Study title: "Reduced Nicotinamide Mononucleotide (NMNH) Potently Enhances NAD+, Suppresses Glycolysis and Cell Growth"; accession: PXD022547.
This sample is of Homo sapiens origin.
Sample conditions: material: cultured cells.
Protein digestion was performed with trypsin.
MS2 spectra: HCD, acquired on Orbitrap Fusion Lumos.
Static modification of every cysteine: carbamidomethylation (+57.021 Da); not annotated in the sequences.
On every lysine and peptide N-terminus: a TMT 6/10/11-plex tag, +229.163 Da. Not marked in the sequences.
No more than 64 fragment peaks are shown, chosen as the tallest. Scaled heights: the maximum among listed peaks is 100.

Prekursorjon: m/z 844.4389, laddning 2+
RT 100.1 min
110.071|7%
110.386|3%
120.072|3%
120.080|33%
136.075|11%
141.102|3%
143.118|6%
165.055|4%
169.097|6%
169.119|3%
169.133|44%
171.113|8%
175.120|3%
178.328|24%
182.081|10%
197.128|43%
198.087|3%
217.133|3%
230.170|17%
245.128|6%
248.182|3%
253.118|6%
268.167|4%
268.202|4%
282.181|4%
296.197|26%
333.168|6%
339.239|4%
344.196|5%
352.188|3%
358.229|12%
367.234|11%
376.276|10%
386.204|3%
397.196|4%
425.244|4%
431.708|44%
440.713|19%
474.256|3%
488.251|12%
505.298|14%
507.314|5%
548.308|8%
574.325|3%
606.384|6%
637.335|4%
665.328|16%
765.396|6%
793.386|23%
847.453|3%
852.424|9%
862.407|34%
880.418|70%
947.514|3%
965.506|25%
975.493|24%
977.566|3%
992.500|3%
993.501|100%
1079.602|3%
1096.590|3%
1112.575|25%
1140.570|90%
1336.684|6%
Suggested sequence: QFCQSLFPVVAY (0.99)
Formula: C77[13C]4H119N16[15N]O20S; Calculated monoisotopic mass: 1686.8643 Da; Error: -0.6 ppm; Backbone bonds with an ion: 10 of 11; Source protein: Spermidine synthase (SRM, P19623); Residues: 222-233; Neutral mass: 1686.863 Da; Cleavage: one end was not made by the enzyme; Stretches of unproven order: P8-V9
Identified fragments:
immonium F: 120.080
immonium Y: 136.075
internal VA-CO: 143.118
internal PV-CO: 169.133
internal VA: 171.113
y1: 182.081
internal PV: 197.128
internal FP-CO: 217.133
cleaved tag: 230.170
internal FP: 245.128
y2: 253.118
internal PVV: 296.197
internal FPV: 344.196
y3: 352.188
b1: 358.229
internal PVVA: 367.234
b2: 505.298
y5: 548.308
a3: 637.335
b3: 665.328
a4: 765.396
b4: 793.386
a5: 852.424
b5-H2O: 862.407
b5: 880.418
a6: 965.506
b6-H2O: 975.493
b6: 993.501
a7: 1112.575
b7: 1140.570
b9: 1336.684